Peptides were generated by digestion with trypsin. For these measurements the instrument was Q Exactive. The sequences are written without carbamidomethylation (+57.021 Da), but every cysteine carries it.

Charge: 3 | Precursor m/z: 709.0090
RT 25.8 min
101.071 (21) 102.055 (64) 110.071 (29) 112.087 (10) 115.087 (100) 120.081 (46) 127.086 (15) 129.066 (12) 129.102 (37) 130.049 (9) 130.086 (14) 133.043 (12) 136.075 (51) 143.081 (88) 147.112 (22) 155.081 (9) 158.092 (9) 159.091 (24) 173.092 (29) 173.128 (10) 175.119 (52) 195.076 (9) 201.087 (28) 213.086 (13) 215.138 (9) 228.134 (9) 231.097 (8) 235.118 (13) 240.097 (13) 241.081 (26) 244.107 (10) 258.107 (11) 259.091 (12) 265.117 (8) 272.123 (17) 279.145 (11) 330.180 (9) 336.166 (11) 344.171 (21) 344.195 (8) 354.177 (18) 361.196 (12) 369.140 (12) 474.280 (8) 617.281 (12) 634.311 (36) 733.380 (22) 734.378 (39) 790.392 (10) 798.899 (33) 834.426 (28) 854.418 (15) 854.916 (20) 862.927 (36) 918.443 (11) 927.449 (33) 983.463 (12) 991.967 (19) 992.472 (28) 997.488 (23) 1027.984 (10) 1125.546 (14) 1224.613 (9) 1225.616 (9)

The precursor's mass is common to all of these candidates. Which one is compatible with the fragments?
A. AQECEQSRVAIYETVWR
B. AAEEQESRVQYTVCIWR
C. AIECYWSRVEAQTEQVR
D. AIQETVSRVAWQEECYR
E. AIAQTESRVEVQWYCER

B (AAEEQESRVQYTVCIWR).

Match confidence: 99%
Interpreted peaks: immonium Q = 101.07, immonium E = 102.06, immonium R-NH3 = 112.09, a2 = 115.09, immonium C(cam) = 133.04, immonium Y = 136.08, b2 = 143.08, y1-NH3 = 158.09, immonium W = 159.09, internal AE-CO = 173.09, y1 = 175.12, internal AE = 201.09, internal VQ = 228.13, internal EE-CO = 231.10, internal EQ-H2O = 240.10, internal EE-H2O = 241.08, internal EQ = 258.11, internal EE = 259.09, internal YT = 265.12, b3 = 272.12, y2-NH3 = 344.17, y2 = 361.20, y3 = 474.28, y4-NH3 = 617.28, y4 = 634.31, y5 = 733.38, y11++ = 734.38, y12-NH3++ = 790.39, y12++ = 798.90, y6 = 834.43, y13-NH3++ = 854.42, y13-NH3++ 13C = 854.92, y13++ = 862.93, y14-H2O++ = 918.44, y14++ = 927.45, y15-NH3++ = 983.46, y15++ = 991.97, y15++ 13C = 992.47, y7 = 997.49, y8 = 1125.55, y9 = 1224.61, y9 13C = 1225.62